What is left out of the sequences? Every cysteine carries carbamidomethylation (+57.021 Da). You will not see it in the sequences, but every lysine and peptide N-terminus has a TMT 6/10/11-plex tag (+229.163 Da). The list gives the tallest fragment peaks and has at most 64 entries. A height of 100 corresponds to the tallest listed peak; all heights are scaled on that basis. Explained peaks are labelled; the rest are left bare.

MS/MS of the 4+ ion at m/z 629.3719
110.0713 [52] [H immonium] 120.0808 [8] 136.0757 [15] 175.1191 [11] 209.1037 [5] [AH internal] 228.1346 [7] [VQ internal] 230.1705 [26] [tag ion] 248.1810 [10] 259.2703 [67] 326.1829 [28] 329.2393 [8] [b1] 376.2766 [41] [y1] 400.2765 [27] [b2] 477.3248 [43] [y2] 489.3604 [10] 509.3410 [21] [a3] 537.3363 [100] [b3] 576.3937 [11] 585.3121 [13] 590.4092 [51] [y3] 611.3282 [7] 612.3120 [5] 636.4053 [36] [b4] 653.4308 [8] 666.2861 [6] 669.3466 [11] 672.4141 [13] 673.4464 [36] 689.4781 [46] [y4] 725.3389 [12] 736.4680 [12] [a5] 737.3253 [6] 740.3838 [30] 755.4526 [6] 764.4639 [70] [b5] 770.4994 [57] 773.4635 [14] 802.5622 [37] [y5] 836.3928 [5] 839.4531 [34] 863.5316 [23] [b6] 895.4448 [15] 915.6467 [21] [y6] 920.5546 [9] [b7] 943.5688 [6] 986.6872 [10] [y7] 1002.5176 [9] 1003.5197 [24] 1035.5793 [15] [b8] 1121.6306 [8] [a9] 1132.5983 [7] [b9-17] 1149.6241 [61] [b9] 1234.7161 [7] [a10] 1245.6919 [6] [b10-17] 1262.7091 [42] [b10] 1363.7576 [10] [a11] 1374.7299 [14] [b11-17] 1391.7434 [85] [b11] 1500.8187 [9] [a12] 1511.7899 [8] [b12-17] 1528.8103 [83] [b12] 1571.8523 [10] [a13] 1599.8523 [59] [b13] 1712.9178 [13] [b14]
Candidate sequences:
  VAHVQVGN[+0.9840]NLEHALLVLTK, 90%
  VAHVQVGNN[+0.9840]LEHALLVLTK, 10%
The fragments leave the site open.
Modified residues: deamidation on N8
Precursor error: -6.0 ppm
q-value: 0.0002
Protein: Cyclic di-AMP receptor B (darB, O31698)
Taxon: Bacillus subtilis
Measured neutral mass: 2513.458 Da

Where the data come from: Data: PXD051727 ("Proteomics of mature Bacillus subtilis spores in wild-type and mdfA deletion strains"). The sample comes from Bacillus subtilis PY79. Experimental condition: strain: PY79; material: mature spores; extract: high pH reversed-phase peptide fraction; fraction: 6. Protein cleavage by trypsin. The measurements were made on Orbitrap Fusion.